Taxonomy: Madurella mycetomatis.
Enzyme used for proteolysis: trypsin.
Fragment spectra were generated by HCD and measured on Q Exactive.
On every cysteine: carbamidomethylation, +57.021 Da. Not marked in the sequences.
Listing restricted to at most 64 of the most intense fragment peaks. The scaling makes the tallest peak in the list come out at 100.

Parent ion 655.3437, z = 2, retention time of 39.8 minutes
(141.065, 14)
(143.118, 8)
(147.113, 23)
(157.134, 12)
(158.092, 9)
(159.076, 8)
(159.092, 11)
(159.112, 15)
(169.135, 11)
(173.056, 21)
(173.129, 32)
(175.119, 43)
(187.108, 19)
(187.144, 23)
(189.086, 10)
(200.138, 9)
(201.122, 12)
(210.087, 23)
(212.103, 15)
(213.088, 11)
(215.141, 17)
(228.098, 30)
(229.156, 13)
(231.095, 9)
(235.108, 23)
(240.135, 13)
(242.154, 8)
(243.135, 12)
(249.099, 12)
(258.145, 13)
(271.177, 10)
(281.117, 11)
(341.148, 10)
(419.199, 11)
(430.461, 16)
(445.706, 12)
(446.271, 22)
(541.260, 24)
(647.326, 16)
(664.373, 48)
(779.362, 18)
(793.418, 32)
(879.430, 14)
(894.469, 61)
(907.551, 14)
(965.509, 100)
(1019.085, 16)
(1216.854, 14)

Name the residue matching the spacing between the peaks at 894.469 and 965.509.
Difference 71.040, in line with alanine (A) (residue mass 71.037).

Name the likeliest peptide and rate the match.
GTSVATEAFGTIR (prob. 99%)

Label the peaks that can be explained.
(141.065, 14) [b2-H2O]
(143.118, 8) [?]
(147.113, 23) [?]
(157.134, 12) [?]
(158.092, 9) [y1-NH3]
(159.076, 8) [b2]
(159.092, 11) [?]
(159.112, 15) [SV-CO internal]
(169.135, 11) [?]
(173.056, 21) [?]
(173.129, 32) [?]
(175.119, 43) [y1]
(187.108, 19) [SV internal]
(187.144, 23) [TI-CO internal]
(189.086, 10) [TS internal]
(200.138, 9) [?]
(201.122, 12) [?]
(210.087, 23) [?]
(212.103, 15) [?]
(213.088, 11) [TE-H2O internal]
(215.141, 17) [TI internal]
(228.098, 30) [b3-H2O]
(229.156, 13) [?]
(231.095, 9) [TE internal]
(235.108, 23) [?]
(240.135, 13) [SVA-H2O internal]
(242.154, 8) [?]
(243.135, 12) [?]
(249.099, 12) [?]
(258.145, 13) [SVA internal]
(271.177, 10) [y2-NH3]
(281.117, 11) [?]
(341.148, 10) [?]
(419.199, 11) [?]
(430.461, 16) [?]
(445.706, 12) [?]
(446.271, 22) [y4]
(541.260, 24) [?]
(647.326, 16) [?]
(664.373, 48) [y6]
(779.362, 18) [?]
(793.418, 32) [y7]
(879.430, 14) [?]
(894.469, 61) [y8]
(907.551, 14) [?]
(965.509, 100) [y9]
(1019.085, 16) [?]
(1216.854, 14) [?]

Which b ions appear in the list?
b2.

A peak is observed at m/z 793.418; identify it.
The ion y7 gives the peak at m/z 793.418; it corresponds to the last 7 residues (EAFGTIR), charge 1+.